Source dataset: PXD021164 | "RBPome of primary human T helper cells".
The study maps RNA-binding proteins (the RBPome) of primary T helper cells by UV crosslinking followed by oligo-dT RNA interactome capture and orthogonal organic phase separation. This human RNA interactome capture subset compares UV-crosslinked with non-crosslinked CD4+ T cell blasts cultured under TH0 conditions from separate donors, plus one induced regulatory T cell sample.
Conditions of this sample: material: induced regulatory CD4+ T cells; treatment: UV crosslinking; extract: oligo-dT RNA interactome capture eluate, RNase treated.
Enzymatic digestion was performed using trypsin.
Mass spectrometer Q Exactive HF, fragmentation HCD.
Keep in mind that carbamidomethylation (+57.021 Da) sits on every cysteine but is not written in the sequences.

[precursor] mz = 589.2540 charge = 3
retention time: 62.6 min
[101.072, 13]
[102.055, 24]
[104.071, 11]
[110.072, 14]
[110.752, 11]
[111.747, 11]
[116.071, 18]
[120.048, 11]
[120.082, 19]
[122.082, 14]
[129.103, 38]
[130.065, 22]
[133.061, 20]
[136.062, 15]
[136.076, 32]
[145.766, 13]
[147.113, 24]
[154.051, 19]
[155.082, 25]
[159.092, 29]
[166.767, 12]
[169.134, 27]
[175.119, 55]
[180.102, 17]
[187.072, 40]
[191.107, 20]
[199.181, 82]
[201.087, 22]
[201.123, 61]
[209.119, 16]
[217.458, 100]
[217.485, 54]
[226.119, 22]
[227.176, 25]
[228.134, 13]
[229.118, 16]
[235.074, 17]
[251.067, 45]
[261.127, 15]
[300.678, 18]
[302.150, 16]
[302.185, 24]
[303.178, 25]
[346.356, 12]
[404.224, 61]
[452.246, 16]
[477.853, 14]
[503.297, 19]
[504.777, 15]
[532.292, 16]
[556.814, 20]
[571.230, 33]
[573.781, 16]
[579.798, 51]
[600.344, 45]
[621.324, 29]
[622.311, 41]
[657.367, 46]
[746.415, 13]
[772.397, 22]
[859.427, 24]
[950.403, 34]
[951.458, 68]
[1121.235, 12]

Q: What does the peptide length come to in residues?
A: Residue count: 17.

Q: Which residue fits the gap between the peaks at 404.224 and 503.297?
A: The step is 99.073; valine (V) has residue mass 99.068 and matches it.

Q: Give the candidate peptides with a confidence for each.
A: SM(+15.99)QDGWGESDGPVTGAR - firm

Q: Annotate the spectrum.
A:
- immonium Q, 101.07
- immonium E, 102.06
- immonium W, 159.09
- y1, 175.12
- b2, 235.07
- y6++, 300.68
- y3, 303.18
- y4, 404.22
- y5, 503.30
- y6, 600.34
- y7, 657.37
- y8, 772.40
- y9, 859.43